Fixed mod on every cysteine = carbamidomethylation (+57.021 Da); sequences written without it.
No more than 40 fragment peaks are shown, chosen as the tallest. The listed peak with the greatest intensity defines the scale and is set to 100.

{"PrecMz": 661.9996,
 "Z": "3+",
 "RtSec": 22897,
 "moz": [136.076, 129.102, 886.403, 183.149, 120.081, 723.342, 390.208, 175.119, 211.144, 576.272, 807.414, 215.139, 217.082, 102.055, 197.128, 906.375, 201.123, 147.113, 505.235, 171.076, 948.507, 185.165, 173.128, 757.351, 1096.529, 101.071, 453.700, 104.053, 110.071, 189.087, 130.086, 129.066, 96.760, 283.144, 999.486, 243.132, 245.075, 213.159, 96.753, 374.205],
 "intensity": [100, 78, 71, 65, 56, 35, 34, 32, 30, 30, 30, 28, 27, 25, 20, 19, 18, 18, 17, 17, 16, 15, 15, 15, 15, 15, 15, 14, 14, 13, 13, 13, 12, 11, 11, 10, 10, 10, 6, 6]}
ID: VTDCVISIPIYFADSQR (very strong, 99%)
Elemental formula: C88H138N22O28S
Calculated mass: 1982.9772 Da
Error: -0.1 ppm
Explained intensity: 63%
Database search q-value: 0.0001
Protein match: Uncharacterized protein (TRIADDRAFT_25019, B3RXU7)
Residues: 137-153
Fragment assignments: 175.12 is y1, 390.21 is y3, 505.24 is y4, 576.27 is y5, 723.34 is y6, 886.40 is y7, 999.49 is y8, 1096.53 is y9, 201.12 is b2, 757.35 is b7-H2O, 173.13 is a2, 183.15 is internal IP-CO, 185.17 is internal VI-CO, 189.09 is internal TD-CO, 211.14 is internal IP, 213.16 is internal VI, 217.08 is internal TD, 374.21 is internal PIY, 101.07 is immonium Q, 120.08 is immonium F, 136.08 is immonium Y

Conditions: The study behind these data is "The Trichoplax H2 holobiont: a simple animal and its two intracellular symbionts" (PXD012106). Source species: Trichoplax sp. H2. Experimental condition: material: whole animals. The sample was digested using trypsin. How were the spectra acquired? On Q Exactive, using HCD.